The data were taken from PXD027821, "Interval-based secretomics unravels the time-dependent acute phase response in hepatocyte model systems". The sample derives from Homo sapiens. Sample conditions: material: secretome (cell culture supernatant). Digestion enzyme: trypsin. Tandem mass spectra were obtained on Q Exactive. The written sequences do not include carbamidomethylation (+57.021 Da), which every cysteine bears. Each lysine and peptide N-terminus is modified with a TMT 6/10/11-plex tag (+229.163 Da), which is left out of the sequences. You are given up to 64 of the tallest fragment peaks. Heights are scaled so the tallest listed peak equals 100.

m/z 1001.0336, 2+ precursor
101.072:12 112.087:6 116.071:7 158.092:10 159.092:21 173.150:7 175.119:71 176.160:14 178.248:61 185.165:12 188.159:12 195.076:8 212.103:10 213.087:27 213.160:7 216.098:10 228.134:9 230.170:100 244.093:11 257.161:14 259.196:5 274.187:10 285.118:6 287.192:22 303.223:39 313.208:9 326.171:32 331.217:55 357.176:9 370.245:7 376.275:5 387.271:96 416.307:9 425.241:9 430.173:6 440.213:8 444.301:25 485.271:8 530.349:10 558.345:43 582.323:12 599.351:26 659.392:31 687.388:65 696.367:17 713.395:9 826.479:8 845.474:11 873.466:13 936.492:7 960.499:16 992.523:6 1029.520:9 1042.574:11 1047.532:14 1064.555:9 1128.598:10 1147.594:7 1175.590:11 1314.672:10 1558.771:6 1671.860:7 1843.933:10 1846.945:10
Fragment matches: y1 at 175.119 | y2 at 274.187 | y3 at 387.271 | y5 at 599.351 | y6 at 713.395 | y7 at 826.479 | y10 at 1128.598 | y11 at 1314.672 | b1 at 331.217 | b2 at 444.301 | b3 at 558.345 | b4 at 687.388 | b5 at 873.466 | b6 at 960.499 | b7 at 1047.532 | b8 at 1175.590 | y1-NH3 at 158.092 | y2-NH3 at 257.161 | y3-NH3 at 370.245 | y4-NH3 at 485.271 | y5-NH3 at 582.323 | y6-NH3 at 696.367 | b7-H2O at 1029.520 | a1 at 303.223 | a2 at 416.307 | a3 at 530.349 | a4 at 659.392 | a5 at 845.474 | a8 at 1147.594 | parent-NH3^2+ at 992.523 | internal LV-CO at 185.165 | internal NP at 212.103 | internal PD at 213.087 | internal LV at 213.160 | internal SQ at 216.098 | internal LN at 228.134 | internal NE at 244.093 | internal PDL at 326.171 | internal LNE at 357.176 | internal PDLV at 425.241 | internal NEW at 430.173 | internal INPD at 440.213 | Q immonium at 101.072 | R-NH3 immonium at 112.087 | W immonium at 159.092 | intact tag at 230.170
Best match: TLNEWSSQINPDLVR
Match confidence: 0.99
Mods: only the fixed ones
Molecular formula: C85[13C]4H142N23[15N]O28
Theoretical neutral mass: 2000.0530 Da
Matched intensity: 82%
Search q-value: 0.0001
From protein: Glutamate--cysteine ligase regulatory subunit (GCLM, P48507)
Residues whose order the peaks leave open: P11-D12